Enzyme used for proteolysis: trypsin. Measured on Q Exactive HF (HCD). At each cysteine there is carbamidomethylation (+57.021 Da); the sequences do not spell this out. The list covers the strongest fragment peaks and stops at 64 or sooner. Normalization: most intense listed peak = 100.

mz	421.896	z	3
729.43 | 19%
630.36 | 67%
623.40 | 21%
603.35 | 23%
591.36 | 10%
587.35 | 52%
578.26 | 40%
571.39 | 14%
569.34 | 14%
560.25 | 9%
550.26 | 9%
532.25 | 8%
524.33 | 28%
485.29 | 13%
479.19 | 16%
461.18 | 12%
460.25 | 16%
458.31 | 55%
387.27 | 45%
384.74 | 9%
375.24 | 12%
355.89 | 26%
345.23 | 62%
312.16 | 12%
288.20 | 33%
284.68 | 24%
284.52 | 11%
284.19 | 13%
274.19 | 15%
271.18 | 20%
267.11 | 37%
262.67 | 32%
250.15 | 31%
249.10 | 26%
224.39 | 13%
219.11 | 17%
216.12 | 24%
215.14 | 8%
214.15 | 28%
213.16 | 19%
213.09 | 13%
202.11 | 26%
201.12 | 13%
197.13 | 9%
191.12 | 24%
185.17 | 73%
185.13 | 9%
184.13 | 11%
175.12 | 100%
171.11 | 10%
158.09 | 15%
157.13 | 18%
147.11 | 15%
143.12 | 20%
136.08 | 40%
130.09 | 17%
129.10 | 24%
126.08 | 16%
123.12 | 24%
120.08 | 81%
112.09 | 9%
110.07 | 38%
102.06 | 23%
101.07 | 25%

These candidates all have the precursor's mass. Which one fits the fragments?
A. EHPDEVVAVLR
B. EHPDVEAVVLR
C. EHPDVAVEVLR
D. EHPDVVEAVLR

Candidate D, EHPDVVEAVLR. Series b and y, matched ions: 6 for A, 6 for B, 6 for C and 8 for D.

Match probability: 0.99
Assigned peaks:
102.06,a1
110.07,immonium H
112.09,immonium R-NH3
158.09,y1-NH3
175.12,y1
249.10,b2-H2O
267.11,b2
271.18,y2-NH3
288.20,y2
312.16,internal-PDV
384.74,y7-NH3++
387.27,y3
458.31,y4
461.18,b4-H2O
479.19,b4
550.26,a5
560.25,b5-H2O
569.34,y5-H2O
578.26,b5
587.35,y5